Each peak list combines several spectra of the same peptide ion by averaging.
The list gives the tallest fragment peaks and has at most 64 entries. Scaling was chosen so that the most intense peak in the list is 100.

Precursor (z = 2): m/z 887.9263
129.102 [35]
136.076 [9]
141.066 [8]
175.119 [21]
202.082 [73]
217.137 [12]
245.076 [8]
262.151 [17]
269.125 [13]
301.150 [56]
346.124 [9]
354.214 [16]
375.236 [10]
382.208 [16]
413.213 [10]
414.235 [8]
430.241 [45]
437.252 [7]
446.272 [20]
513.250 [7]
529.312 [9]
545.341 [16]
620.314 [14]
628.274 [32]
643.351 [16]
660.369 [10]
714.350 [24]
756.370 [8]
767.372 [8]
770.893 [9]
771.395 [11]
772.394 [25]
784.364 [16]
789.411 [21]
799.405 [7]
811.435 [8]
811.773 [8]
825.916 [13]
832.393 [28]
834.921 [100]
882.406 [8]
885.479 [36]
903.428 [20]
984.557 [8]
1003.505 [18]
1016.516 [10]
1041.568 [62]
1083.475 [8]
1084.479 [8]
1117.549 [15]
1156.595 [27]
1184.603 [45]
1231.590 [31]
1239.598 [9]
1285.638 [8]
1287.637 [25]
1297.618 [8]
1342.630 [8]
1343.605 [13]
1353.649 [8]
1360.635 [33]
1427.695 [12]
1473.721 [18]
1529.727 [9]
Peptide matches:
1) SN(+0.98)VLENNDVEDVAISR (75%)
2) SNVLEN(+0.98)NDVEDVAISR (20%)
The doubt is over which residue is modified.
Protein's organism: Escherichia coli
Peak annotations for the leading candidate:
y1	175.119
y2	262.151
y3	375.236
y4	446.272
y5	545.341
y6	660.369
y7-H2O	771.395
y7	789.411
y9	1003.505
y10	1117.549
y11	1231.590
y12-H2O	1342.630
y12-NH3	1343.605
y12	1360.635
y13	1473.721

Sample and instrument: Origin (species): Escherichia coli. Fragmentation | HCD.